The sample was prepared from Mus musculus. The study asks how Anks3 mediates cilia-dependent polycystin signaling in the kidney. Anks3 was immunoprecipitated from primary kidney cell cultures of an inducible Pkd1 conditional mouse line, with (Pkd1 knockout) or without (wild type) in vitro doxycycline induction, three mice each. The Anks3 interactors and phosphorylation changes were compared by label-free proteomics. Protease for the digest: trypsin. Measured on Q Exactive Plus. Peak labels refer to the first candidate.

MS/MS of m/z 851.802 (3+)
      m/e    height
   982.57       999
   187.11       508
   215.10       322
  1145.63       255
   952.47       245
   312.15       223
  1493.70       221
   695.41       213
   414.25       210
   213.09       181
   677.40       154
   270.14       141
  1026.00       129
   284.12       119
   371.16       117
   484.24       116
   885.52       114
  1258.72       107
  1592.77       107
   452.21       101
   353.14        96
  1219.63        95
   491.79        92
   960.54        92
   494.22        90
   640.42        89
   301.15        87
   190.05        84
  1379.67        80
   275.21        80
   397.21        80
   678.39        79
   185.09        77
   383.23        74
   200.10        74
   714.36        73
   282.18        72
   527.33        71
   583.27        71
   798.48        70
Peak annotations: y4 (414.25), y5 +L (527.33), y6 +L (640.42), y8 +SA (798.48), y9 +S (885.52), y10 +P (982.57), y10^2 (491.79), y11 +Y (1145.63), y12 +L (1258.72), b2 +QA (200.10), b3 +T (301.15), b7 (695.41), y4-17 (397.21), b3-17 (284.12), b5-17 (452.21), b7-18 (677.40), b7-17 (678.39), internal-PS (185.09), internal-ATP (270.14), internal-PAL (282.18), internal-TPAL (383.23)
Sequence: QATPALIPTETTALYPSSALLPAAR (confidence 90%)
Modified residues: none | Share of listed intensity explained: 53% | Cleavages seen: 11 of 24 | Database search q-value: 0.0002 | Protein's organism: Mus musculus | Neutral mass: 2552.384 Da | Order not shown by the fragments: Q1-A2, P4-I7, P8-A13, S18-A19, P22-R25